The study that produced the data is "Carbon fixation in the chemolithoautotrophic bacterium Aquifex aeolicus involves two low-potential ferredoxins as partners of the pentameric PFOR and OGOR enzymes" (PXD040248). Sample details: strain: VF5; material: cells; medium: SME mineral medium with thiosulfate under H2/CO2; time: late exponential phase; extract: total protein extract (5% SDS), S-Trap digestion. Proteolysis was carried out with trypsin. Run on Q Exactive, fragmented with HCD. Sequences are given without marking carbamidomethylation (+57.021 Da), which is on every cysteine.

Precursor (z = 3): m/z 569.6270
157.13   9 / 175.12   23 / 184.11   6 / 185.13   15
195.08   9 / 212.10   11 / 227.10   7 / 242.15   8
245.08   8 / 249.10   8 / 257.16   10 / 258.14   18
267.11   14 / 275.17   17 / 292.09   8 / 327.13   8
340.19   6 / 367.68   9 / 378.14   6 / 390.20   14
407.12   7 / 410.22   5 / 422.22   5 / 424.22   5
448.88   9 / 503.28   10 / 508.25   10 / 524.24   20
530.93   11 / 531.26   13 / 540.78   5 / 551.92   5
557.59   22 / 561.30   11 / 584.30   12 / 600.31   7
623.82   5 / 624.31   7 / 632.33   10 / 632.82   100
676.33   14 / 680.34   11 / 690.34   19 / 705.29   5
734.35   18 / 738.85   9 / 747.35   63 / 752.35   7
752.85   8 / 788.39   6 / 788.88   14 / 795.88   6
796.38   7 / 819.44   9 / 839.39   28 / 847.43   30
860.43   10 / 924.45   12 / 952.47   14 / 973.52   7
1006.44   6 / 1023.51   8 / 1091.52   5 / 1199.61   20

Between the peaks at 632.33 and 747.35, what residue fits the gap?
Subtraction gives 115.02, which matches the residue mass of aspartate (D) (115.03).

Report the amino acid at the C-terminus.
Residue: lysine (K).

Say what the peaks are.
275.17,y2
390.20,y3
503.28,y4
632.33,y5
747.35,y6
860.43,y7
973.52,y8
1199.61,y10
600.31,y10++
242.15,b2
508.25,b4
734.35,b6
367.68,b6++
847.43,b7
424.22,b7++
257.16,y2-H2O
258.14,y2-NH3
788.39,y13-H2O++
788.88,y13-NH3++
819.44,a7
340.19,PEL internal

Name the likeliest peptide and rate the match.
LQEHPELIDEIDQK (0.99)

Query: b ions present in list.
b2, b4, b6 and b7.